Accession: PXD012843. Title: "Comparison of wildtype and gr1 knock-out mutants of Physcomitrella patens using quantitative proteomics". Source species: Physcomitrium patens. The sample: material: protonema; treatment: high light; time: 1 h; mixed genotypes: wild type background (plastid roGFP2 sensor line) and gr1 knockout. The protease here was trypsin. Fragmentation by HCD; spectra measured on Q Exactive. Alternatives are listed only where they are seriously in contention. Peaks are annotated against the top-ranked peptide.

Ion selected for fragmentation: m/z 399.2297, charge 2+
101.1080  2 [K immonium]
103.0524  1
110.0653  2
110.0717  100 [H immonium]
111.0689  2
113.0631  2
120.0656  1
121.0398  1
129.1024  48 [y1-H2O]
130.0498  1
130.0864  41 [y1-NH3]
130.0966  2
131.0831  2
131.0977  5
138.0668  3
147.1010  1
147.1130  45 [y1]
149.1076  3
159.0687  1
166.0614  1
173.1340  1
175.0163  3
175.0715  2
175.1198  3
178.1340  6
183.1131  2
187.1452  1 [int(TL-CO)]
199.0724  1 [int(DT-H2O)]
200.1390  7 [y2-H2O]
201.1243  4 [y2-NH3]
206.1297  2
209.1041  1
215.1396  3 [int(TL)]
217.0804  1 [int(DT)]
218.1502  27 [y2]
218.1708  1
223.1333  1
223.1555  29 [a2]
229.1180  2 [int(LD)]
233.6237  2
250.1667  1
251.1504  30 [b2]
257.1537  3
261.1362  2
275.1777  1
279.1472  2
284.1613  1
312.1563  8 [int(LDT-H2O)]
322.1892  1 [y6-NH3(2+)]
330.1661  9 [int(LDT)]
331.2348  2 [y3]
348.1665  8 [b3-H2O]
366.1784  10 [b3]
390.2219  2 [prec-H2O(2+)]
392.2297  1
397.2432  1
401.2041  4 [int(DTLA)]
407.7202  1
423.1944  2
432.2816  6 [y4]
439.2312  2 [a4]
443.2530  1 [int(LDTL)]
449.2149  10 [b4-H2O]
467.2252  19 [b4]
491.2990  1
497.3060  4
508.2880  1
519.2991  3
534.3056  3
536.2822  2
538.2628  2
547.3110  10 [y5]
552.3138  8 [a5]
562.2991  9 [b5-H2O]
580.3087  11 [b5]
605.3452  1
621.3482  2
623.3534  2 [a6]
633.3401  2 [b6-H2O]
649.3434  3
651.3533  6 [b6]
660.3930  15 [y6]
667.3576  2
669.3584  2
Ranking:
1) HLDTLAK - 99%
Modified residues: none
Precursor mass error: +0.7 ppm
Matched intensity: 84%
Backbone bonds with an ion: 6 of 6
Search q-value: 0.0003
Taxon: Physcomitrium patens
Precursor neutral mass: 796.445 Da